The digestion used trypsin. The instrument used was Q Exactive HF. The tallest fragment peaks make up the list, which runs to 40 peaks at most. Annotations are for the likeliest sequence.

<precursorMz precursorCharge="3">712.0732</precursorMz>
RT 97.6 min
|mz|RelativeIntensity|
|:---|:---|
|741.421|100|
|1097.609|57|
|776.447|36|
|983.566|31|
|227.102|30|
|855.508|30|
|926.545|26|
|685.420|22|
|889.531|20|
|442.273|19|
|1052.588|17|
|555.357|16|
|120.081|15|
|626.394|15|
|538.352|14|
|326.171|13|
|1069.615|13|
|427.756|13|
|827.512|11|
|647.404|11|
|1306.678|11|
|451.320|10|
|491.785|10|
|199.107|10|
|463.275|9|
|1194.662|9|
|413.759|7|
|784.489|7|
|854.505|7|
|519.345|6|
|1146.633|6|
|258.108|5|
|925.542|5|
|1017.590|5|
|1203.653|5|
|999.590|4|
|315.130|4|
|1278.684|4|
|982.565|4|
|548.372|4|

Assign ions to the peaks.
451.320 -> y1 +K(tmtpro), 538.352 -> y2 +S, 685.420 -> y3 +F, 784.489 -> y4 +V, 519.345 -> b2 +(tmtpro)-TL, 647.404 -> b3 +Q, 776.447 -> b4 +E, 889.531 -> b5 +I, 1017.590 -> b6 +Q, 1146.633 -> b7 +E, 1203.653 -> b8 +G, 315.130 -> int. QEG, 120.081 -> imm(F)

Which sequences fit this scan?
(tmtpro)-TLQEIQEGFVFSK(tmtpro)
Certainty: firm